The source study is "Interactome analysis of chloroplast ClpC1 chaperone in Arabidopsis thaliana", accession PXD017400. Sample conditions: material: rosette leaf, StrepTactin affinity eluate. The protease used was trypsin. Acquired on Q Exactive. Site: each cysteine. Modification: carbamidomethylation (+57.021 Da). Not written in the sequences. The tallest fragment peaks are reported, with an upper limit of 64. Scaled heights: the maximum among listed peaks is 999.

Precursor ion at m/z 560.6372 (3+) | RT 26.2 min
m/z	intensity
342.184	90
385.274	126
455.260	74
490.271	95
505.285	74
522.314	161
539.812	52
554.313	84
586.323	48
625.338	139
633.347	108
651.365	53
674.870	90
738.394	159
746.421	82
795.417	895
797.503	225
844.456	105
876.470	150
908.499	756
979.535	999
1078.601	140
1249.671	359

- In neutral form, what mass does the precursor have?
  The m/z less the proton mass (1.00728), all multiplied by 3, is 1678.890 Da.

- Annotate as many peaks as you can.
  y4 = 522.31, y5 +E = 651.37, y6 +S = 738.39, y7 +G = 795.42, y8 +L = 908.50, y9 +A = 979.54, y9^2 = 490.27, y10 +V = 1078.60, y10^2 = 539.81, y12 +GN = 1249.67, y12^2 = 625.34, y13^2 +V = 674.87, y4-NH3 = 505.29, y5-H2O = 633.35

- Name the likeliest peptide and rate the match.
    TVMVGNVALGSEHPIR (0.99)